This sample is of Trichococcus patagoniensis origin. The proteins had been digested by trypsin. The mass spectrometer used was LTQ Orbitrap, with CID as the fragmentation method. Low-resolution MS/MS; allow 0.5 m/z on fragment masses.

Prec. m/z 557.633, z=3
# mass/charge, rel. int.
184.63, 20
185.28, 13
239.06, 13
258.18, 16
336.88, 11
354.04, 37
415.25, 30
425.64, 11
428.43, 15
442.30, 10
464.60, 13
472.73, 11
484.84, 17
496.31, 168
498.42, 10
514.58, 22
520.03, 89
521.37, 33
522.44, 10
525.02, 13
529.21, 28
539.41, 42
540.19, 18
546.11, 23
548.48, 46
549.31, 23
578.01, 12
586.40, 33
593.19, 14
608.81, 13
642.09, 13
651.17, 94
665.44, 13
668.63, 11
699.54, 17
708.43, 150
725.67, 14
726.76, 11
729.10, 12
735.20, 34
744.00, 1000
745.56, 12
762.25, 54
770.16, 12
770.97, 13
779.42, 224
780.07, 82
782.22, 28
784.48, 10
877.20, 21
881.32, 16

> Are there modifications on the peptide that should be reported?
None to report.

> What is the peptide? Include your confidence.
LAADENLDGKEALRR [0.99]

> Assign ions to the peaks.
415.25 is y7++; 496.31 is y13+++; 520.03 is y14+++; 529.21 is y9++; 651.17 is y11++; 708.43 is y12++; 744.00 is y13++; 779.42 is y14++

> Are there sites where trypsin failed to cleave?
2 skipped, after K10 and R14.

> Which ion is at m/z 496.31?
The signal at m/z 496.31 corresponds to y13+++, namely the last 13 residues (ADENLDGKEALRR), charge 3+.

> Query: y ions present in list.
y7, y9, y11, y12, y13 and y14.